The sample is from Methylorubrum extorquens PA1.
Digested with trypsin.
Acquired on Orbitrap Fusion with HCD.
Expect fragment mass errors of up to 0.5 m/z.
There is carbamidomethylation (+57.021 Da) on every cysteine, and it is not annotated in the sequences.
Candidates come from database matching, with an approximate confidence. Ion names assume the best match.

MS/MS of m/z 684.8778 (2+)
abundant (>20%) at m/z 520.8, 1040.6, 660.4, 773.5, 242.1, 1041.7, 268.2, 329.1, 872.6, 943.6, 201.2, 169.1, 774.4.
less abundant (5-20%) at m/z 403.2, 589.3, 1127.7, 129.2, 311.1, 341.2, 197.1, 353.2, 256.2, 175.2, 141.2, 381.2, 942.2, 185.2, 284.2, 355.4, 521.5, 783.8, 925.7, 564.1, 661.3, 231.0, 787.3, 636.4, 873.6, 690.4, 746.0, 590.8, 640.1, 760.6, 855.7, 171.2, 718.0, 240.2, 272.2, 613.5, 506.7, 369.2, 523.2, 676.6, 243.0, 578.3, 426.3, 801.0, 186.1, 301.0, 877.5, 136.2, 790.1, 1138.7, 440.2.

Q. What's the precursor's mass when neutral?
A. A neutral mass of 1367.741 Da follows from (m/z − 1.00728) × 2.

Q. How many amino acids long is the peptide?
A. Length: 14 residues.

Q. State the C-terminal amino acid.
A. R = arginine.

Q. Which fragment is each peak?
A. 175.2 = y_1, 403.2 = y_3, 589.3 = y_5, 660.4 = y_6, 773.5 = y_7, 872.6 = y_8, 943.6 = y_9, 1040.6 = y_10, 520.8 = y_10++, 1127.7 = y_11, 129.2 = b_2, 242.1 = b_3, 329.1 = b_4, 426.3 = b_5, 311.1 = b_4-H2O, 578.3 = b_7-H2O, 661.3 = y_6 M+1, 774.4 = y_7 M+1, 873.6 = y_8 M+1, 1041.7 = y_10 M+1

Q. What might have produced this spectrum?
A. GALSPAVIAADVER
Reliability: secure, 99%

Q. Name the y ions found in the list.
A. y1, y3, y5, y6, y7, y8, y9, y10 and y11.

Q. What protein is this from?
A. Outer membrane protein assembly factor BamA (bamA, B7KZG8), residues 124 to 137.

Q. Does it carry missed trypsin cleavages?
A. No site was missed.